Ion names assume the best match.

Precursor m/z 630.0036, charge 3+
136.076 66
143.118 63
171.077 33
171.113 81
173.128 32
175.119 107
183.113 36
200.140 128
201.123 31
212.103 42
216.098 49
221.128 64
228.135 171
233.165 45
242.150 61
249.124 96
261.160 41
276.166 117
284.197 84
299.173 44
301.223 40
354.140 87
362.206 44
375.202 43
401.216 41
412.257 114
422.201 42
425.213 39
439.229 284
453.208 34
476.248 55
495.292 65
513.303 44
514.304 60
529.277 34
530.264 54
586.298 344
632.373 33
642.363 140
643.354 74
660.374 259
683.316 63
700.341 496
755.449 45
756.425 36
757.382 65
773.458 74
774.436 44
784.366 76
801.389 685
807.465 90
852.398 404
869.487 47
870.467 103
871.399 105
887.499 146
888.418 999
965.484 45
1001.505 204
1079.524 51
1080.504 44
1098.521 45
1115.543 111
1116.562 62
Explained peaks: {"175.12": "y1 +R", "276.17": "y2 +T", "439.23": "y3 +Y", "586.30": "y4 +F", "700.34": "y5 +N", "801.39": "y6 +T", "888.42": "y7 +S", "1001.51": "y8 +L", "1115.54": "y9 +N", "171.11": "b2 +LG", "284.20": "b3 +L", "412.26": "b4 +Q", "513.30": "b5 +T", "660.37": "b6 +F", "773.46": "b7 +I", "887.50": "b8 +N", "422.20": "y3-NH3", "683.32": "y5-NH3", "784.37": "y6-NH3", "871.40": "y7-NH3", "1098.52": "y9-NH3", "495.29": "b5-H2O", "642.36": "b6-H2O", "755.45": "b7-H2O", "756.43": "b7-NH3", "869.49": "b8-H2O", "870.47": "b8-NH3", "143.12": "a2", "632.37": "a6", "173.13": "int LS-CO", "183.11": "int LS-H2O", "200.14": "int IN-CO", "201.12": "int LS", "216.10": "int TN", "221.13": "int TF-CO", "228.14": "int IN", "233.17": "int FI-CO", "242.15": "int LQ", "249.12": "int TF", "261.16": "int FI", "299.17": "int GLQ", "362.21": "int TFI", "375.20": "int FIN", "476.25": "int TFIN", "136.08": "imm(Y)"}
Sequence: LGLQTFINLSTNFYTR
Est. probability: 99%
Calculated monoisotopic mass: 1886.9890 Da
Precursor error: -0.0 ppm
Intensity explained: 82%
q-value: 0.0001
From protein: Two-on-two hemoglobin-3 (GLB3, Q67XG0)
Protein positions: 31-46
Taxon: Arabidopsis thaliana
Residues whose order the peaks leave open: L1-G2

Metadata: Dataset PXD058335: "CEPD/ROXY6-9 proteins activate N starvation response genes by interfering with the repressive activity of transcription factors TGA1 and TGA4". The sample derives from Arabidopsis thaliana. Digested with trypsin. Instrument used: Q Exactive HF. Charge deconvolution was applied to those fragments whose charge was readable.